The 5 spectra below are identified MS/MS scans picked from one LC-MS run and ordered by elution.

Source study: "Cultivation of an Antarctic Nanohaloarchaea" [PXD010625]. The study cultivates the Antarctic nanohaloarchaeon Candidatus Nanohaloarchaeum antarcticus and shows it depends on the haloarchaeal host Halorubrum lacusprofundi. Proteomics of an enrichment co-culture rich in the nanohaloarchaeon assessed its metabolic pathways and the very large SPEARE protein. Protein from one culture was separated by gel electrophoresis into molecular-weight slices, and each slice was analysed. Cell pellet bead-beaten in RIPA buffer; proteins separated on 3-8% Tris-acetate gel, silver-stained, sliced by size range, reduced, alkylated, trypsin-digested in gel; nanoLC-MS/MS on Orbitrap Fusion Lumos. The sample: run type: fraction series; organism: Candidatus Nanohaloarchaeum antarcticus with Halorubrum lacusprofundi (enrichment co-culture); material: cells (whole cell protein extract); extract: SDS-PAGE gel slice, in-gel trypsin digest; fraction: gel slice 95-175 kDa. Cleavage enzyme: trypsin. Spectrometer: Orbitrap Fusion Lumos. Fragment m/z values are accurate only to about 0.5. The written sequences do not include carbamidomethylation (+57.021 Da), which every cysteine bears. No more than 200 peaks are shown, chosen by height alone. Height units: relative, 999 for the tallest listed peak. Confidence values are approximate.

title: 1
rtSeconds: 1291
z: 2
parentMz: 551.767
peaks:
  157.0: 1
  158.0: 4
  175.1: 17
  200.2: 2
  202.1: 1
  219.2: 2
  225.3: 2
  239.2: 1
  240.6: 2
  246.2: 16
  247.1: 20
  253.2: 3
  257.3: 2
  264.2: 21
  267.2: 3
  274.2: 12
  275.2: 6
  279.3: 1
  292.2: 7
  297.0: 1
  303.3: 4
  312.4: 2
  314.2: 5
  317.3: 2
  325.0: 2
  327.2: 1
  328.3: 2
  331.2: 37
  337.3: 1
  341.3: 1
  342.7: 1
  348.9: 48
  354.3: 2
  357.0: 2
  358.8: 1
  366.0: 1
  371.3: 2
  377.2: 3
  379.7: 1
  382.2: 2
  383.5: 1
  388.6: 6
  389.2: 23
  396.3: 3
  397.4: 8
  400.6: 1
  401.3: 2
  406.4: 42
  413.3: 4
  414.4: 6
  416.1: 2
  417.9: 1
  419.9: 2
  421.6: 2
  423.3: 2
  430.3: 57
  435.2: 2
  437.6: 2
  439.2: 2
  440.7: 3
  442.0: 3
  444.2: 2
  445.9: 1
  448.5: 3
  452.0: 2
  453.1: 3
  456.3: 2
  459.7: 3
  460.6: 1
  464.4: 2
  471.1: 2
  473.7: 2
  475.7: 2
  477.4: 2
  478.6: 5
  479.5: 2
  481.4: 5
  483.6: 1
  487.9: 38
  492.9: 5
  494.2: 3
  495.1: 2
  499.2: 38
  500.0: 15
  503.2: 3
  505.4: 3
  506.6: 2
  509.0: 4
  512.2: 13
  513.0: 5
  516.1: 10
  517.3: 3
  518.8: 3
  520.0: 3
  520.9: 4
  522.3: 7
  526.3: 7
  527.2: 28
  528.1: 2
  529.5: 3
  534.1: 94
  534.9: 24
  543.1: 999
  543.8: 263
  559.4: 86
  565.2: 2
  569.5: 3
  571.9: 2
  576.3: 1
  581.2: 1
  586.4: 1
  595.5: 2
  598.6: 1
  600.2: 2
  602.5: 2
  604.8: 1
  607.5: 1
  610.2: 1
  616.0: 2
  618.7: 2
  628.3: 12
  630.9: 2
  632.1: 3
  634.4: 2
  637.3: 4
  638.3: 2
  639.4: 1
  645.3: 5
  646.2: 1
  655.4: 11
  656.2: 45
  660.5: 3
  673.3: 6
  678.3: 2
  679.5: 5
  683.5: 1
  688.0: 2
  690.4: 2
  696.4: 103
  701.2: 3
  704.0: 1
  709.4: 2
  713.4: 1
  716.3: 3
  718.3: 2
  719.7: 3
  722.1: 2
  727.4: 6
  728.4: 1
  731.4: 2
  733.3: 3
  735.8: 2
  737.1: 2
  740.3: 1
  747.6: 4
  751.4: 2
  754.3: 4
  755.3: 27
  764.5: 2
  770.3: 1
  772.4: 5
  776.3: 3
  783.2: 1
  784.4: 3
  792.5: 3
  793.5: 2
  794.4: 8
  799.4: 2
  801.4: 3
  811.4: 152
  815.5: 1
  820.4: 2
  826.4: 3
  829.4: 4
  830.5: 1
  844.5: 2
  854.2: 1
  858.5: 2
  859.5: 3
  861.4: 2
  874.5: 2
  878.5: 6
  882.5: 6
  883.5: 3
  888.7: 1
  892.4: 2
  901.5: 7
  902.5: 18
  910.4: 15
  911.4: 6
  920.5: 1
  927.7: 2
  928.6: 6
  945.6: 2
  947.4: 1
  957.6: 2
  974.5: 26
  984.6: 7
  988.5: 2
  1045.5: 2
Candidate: QYDHEVGVR
Probability correct: 99%
Order not fixed by the main ion series: G7-R9
What each peak is:
| m/z | ion |
|---|---|
| 264.2 | a2 |
| 331.2 | y3 |
| 348.9 | y6(2+) |
| 389.2 | b3-H2O |
| 430.3 | y4 |
| 487.9 | y8(2+) |
| 527.2 | b4-NH3 |
| 528.1 | b4-NH3 13C |
| 543.1 | precursor-H2O(2+) |
| 559.4 | y5 |
| 656.2 | b5-NH3 |
| 696.4 | y6 |
| 755.3 | b6-NH3 |
| 811.4 | y7 |
| 974.5 | y8 |

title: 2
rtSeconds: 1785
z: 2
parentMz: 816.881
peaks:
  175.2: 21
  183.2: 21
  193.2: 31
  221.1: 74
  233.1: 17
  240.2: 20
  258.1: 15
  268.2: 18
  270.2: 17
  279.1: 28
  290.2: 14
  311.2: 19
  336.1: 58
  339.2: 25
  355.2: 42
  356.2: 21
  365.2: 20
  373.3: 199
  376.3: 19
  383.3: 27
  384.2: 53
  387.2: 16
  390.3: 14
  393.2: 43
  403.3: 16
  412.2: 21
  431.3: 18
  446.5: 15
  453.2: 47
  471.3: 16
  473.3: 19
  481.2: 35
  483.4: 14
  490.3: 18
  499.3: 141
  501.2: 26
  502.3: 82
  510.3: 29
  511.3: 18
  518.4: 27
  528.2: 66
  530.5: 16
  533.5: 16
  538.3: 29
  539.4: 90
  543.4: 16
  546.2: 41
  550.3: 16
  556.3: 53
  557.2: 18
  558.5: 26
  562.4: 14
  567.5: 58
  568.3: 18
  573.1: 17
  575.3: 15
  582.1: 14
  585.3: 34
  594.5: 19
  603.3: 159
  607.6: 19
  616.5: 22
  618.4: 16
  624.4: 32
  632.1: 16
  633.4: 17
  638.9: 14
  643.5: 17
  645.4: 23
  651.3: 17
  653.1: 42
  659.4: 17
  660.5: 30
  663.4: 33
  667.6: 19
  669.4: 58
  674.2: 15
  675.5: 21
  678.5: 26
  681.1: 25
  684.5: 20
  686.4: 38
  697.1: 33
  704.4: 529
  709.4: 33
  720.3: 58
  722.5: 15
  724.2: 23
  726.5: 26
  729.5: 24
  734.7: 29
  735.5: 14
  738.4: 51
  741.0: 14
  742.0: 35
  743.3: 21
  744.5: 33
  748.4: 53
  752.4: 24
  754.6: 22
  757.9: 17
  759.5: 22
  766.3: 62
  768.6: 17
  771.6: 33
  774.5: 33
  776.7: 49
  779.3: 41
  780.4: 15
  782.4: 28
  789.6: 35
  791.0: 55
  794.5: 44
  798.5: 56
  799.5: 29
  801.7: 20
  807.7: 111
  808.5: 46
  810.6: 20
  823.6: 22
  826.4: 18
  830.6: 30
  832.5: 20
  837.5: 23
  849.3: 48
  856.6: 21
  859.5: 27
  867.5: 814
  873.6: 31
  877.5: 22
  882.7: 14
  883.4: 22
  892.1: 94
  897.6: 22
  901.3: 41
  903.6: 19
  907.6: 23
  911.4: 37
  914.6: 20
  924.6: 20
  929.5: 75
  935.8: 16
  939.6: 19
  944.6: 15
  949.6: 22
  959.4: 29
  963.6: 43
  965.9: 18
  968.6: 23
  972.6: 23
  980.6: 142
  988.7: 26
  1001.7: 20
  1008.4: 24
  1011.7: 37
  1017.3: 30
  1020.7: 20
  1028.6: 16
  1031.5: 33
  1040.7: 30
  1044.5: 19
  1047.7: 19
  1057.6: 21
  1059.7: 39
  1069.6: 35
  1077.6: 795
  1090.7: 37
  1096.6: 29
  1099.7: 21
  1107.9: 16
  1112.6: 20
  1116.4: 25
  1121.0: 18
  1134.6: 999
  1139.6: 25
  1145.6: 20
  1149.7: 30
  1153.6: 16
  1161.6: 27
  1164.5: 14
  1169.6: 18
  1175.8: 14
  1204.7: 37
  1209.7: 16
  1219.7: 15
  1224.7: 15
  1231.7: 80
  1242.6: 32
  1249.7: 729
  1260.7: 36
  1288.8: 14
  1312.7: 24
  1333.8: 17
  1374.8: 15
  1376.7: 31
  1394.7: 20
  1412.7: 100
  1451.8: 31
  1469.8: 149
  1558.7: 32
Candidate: YGYDGPIYTTEPTR
Probability correct: 99%
Order not fixed by the main ion series: P12-T13
What each peak is:
| m/z | ion |
|---|---|
| 175.2 | y1 |
| 193.2 | a2 |
| 221.1 | b2 |
| 373.3 | y3 |
| 384.2 | b3 |
| 481.2 | b4-H2O |
| 499.3 | b4 |
| 502.3 | y4 |
| 528.2 | a5 |
| 538.3 | b5-H2O |
| 539.4 | y9(2+) |
| 556.3 | b5 |
| 557.2 | b5 13C |
| 585.3 | y5-H2O |
| 603.3 | y5 |
| 686.4 | y6-H2O |
| 704.4 | y6 |
| 738.4 | a7 |
| 748.4 | b7-H2O |
| 766.3 | b7 |
| 807.7 | precursor-H2O(2+) |
| 867.5 | y7 |
| 911.4 | b8-H2O |
| 929.5 | b8 |
| 963.6 | y8-NH3 |
| 980.6 | y8 |
| 1077.6 | y9 |
| 1134.6 | y10 |
| 1231.7 | y11-H2O |
| 1242.6 | b11-H2O |
| 1249.7 | y11 |
| 1260.7 | b11 |
| 1412.7 | y12 |
| 1469.8 | y13 |

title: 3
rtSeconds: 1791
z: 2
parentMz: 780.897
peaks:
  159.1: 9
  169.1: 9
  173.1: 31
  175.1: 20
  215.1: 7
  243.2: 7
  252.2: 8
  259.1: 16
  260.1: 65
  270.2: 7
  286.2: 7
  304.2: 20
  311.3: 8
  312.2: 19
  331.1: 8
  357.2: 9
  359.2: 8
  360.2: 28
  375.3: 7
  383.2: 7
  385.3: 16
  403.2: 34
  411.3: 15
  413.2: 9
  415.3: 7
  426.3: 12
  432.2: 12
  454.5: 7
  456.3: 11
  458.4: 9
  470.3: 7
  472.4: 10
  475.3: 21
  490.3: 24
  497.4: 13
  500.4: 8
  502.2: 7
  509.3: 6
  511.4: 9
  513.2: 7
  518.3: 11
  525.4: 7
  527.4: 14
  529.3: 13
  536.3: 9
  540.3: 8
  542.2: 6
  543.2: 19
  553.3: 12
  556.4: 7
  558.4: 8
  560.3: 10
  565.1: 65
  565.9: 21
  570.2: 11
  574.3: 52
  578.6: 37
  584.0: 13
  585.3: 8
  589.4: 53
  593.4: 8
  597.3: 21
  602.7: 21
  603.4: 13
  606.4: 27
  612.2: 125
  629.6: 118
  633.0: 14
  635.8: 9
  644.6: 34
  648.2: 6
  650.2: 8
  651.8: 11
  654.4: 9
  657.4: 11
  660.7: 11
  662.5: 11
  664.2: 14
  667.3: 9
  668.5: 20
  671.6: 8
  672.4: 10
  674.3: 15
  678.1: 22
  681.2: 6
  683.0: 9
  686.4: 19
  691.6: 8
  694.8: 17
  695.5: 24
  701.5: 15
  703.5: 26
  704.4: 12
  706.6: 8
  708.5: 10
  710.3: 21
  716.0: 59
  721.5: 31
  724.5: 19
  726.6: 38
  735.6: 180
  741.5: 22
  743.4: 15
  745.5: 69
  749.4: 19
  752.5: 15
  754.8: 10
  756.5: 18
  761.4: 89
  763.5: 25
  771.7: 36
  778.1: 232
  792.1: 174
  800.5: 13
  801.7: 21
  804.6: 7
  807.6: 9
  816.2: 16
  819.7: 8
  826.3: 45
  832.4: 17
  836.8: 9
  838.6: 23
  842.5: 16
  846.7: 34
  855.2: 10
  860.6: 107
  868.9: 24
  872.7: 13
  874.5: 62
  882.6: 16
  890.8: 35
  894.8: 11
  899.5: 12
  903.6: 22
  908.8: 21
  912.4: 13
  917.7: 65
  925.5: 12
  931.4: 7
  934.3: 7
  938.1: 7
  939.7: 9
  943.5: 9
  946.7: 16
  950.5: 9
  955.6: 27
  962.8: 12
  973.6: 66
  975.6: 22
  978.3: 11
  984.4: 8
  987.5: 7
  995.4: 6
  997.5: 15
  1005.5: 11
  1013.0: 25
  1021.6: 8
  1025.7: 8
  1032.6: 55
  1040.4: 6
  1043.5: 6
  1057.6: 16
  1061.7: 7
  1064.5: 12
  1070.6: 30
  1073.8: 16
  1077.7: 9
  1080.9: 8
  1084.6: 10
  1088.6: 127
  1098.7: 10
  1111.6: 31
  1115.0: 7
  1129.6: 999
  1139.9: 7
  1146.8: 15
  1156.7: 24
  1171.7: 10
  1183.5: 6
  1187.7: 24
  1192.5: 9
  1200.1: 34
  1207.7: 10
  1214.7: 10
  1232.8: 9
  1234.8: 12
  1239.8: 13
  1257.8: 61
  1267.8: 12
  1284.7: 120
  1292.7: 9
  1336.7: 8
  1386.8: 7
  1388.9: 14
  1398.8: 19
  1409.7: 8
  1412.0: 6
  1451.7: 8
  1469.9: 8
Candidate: TAMKPGDDAAIMAIR
Probability correct: 99%
Order not fixed by the main ion series: T1-A2, A9-I11, M12-I14
What each peak is:
| m/z | ion |
|---|---|
| 173.1 | b2 |
| 175.1 | y1 |
| 304.2 | b3 |
| 490.3 | y4 |
| 629.6 | y12(2+) |
| 745.5 | y7 |
| 860.6 | y8 |
| 975.6 | y9 |
| 1032.6 | y10 |
| 1111.6 | y11-H2O |
| 1129.6 | y11 |
| 1257.8 | y12 |

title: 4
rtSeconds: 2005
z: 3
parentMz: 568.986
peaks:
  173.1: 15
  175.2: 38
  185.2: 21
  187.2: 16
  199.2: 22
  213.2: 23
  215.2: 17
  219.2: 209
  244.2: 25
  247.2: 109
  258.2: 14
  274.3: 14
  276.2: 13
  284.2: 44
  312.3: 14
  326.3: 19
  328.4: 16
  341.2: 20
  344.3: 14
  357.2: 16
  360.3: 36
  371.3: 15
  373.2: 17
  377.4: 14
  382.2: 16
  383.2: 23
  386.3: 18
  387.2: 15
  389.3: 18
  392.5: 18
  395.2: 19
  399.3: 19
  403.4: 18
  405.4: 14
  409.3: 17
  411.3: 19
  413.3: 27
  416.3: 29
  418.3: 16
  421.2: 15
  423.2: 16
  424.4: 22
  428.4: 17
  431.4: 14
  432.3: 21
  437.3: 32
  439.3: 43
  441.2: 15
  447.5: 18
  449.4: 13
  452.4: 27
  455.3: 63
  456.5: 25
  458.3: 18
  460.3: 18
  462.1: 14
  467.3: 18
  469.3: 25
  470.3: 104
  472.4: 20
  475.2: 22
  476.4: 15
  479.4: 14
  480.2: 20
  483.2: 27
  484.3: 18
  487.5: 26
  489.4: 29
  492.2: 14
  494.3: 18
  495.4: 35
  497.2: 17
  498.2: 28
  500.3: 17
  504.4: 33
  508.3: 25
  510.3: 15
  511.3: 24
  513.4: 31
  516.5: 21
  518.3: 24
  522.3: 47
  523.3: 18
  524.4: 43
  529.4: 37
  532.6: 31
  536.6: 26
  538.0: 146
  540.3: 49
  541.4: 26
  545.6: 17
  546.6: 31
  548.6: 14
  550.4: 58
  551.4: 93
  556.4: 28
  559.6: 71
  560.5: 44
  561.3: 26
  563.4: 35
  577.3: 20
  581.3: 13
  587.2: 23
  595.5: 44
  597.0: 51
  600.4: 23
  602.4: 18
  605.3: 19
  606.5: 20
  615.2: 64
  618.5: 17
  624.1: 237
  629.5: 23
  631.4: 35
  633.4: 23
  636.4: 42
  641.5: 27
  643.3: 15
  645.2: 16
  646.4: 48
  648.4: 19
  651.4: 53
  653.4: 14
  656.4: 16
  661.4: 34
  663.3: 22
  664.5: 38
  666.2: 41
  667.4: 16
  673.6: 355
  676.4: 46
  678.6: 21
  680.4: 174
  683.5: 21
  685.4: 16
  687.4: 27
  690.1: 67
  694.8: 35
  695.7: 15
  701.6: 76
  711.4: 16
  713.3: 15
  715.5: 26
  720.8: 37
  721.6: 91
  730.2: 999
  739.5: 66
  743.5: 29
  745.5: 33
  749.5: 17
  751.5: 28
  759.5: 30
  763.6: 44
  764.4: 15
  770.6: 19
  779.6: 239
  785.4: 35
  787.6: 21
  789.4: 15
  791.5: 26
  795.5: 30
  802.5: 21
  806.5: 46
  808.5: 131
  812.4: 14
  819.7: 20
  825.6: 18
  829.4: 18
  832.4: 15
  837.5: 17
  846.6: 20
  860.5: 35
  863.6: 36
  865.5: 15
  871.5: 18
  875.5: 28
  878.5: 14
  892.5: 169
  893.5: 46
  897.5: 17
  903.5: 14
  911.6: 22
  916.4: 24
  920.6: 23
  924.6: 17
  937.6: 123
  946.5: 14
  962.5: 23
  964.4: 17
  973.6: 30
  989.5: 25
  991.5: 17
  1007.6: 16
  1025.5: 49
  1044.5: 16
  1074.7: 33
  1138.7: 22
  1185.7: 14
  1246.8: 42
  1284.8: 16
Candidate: FVLVGDHEQLPPVVR
Probability correct: 99%
Order not fixed by the main ion series: G5-D6, P12-V14
What each peak is:
| m/z | ion |
|---|---|
| 175.2 | y1 |
| 219.2 | a2 |
| 247.2 | b2 |
| 360.3 | b3 |
| 469.3 | y8(2+) |
| 470.3 | y4 |
| 538.0 | y9(2+) |
| 624.1 | y11(2+) |
| 631.4 | b6 |
| 673.6 | y12(2+) |
| 680.4 | y6 |
| 730.2 | y13(2+) |
| 779.6 | y14(2+) |
| 808.5 | y7 |
| 937.6 | y8 |
| 1025.5 | b9 |
| 1074.7 | y9 |
| 1138.7 | b10 |
| 1246.8 | y11 |

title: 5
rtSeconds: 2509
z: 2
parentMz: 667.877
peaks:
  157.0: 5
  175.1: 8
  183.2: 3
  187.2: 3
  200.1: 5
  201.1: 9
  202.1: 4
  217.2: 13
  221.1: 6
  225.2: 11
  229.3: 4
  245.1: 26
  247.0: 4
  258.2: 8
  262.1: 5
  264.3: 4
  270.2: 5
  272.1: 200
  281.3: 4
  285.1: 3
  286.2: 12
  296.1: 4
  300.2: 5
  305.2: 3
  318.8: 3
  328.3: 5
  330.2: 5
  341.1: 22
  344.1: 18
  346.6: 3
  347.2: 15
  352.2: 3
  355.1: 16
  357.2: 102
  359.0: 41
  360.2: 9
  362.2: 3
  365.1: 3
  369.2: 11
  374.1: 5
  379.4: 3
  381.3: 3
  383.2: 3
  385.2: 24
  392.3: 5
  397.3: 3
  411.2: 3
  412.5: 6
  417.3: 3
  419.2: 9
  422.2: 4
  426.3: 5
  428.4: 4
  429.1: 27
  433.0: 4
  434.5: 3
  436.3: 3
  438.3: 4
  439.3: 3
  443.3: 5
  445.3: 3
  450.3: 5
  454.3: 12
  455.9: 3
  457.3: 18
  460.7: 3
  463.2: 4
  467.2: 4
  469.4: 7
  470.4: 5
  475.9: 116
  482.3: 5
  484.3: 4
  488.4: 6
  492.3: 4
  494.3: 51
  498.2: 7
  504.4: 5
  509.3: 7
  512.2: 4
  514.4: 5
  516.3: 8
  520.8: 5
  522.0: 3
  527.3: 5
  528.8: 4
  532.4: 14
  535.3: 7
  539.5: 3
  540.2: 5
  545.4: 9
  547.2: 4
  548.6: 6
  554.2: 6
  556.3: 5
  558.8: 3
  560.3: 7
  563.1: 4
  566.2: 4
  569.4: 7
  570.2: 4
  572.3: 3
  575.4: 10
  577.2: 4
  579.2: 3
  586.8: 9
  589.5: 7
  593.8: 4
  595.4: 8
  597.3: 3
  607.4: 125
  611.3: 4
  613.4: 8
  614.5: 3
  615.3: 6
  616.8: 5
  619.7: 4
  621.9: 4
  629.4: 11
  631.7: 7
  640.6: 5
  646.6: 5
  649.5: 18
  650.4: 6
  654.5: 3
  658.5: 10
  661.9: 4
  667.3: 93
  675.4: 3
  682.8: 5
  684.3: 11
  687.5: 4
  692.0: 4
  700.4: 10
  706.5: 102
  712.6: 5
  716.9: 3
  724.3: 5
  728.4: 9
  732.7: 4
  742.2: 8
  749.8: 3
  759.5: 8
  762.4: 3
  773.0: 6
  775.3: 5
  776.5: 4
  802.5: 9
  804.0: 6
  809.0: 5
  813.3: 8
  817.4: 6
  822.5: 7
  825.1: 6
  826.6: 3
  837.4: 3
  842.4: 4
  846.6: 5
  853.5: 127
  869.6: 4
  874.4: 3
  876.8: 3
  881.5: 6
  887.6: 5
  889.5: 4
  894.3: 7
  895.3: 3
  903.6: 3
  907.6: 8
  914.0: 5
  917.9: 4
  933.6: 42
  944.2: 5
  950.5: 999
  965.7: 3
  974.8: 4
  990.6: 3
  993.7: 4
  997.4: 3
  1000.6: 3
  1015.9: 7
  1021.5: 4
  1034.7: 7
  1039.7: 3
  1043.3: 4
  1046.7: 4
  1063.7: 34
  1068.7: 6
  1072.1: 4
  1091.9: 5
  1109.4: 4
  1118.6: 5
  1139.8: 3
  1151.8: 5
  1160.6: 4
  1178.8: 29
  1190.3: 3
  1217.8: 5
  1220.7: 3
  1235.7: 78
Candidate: VGDLPFVLFTAR
Probability correct: 99%
Order not fixed by the main ion series: F9-R12
What each peak is:
| m/z | ion |
|---|---|
| 272.1 | b3 |
| 357.2 | a4 |
| 385.2 | b4 |
| 475.9 | y8(2+) |
| 494.3 | y4 |
| 607.4 | y5 |
| 706.5 | y6 |
| 853.5 | y7 |
| 933.6 | y8-NH3 |
| 950.5 | y8 |
| 1063.7 | y9 |
| 1178.8 | y10 |
| 1235.7 | y11 |